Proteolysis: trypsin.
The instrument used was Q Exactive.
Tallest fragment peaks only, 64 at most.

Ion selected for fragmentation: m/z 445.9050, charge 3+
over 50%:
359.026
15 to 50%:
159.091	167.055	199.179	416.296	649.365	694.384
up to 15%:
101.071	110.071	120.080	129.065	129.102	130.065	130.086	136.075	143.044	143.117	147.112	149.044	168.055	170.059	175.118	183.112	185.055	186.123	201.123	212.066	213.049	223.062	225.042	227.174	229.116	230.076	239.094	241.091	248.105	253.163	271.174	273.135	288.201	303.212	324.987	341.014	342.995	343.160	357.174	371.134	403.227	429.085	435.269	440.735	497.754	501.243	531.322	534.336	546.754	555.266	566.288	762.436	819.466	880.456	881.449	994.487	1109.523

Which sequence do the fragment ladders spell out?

The precursor m/z of 445.9050 at charge 3+ translates to a neutral mass of 1334.693 Da.

y series | from C-terminus | start H2O + H+ (19.018):
y1 147.112: +128.094 = K
y2 303.212: +156.100 = R
y3 416.296: +113.084 = L/I
y4 531.322: +115.026 = D
y5 694.384: +163.062 = Y
y6 880.456: +186.072 = W
y8 1109.523: +229.067 = a gap (could be D + N, in either order)
Subtracting the last y ion from MH+: 226.18 = possibly L/I + L/I

The steps fix <226.18><229.067>WYDLRK, where a mass stands for residues that they leave open. Each L may be isoleucine.

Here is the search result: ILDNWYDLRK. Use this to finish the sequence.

IL accounts for the 226.18 gap (calc. 226.168).
DN accounts for the 229.067 gap (calc. 229.070).
Its calculated mass is 1334.698 Da, and the precursor gives 1334.693.

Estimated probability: 99%
Ions assigned:
y1-H2O	129.102
y1-NH3	130.086
imm. Y	136.075
y1	147.112
imm. W	159.091
a2	199.179
b2	227.174
y2	303.212
LDN internal	343.160
y3	416.296
y6 2+	440.735
y7 2+	497.754
y4	531.322
y8-NH3 2+	546.754
y8 2+	555.266
y5	694.384
y6	880.456
y8	1109.523